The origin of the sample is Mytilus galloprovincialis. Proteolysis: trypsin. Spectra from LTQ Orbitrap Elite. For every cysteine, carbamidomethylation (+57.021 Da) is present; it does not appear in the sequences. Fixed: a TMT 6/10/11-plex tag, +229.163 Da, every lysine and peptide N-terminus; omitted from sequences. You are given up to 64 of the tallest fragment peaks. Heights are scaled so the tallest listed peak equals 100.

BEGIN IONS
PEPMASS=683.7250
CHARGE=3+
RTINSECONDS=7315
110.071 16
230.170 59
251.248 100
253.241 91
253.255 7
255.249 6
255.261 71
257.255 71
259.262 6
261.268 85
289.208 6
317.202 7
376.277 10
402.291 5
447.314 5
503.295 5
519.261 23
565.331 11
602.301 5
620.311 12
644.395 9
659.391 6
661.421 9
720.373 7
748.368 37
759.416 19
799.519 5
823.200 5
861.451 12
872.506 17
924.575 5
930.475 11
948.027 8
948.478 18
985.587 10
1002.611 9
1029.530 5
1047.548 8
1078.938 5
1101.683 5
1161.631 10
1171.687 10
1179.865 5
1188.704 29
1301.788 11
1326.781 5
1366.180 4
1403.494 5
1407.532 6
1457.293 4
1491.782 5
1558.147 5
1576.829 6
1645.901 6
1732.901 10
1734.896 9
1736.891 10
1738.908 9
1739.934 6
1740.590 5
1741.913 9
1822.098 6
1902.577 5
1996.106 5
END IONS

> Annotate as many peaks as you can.
376.28 y1 +K | 661.42 y3 +RE | 1002.61 y6 +LLD | 1101.68 y7 +V | 1188.70 y8 +S | 1301.79 y9 +L | 1645.90 y12 +DTQ | 317.20 b1 +S | 519.26 b3 +SD | 620.31 b4 +T | 748.37 b5 +Q | 861.45 b6 +L | 948.48 b7 +S | 1047.55 b8 +V | 644.40 y3-17 | 759.42 y4-17 | 872.51 y5-17 | 985.59 y6-17 | 1171.69 y8-17 | 602.30 b4-18 | 930.48 b7-18 | 1029.53 b8-18 | 289.21 a1 | 720.37 a5 | 230.17 intact tag

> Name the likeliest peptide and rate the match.
SSDTQLSVLLDREK 99%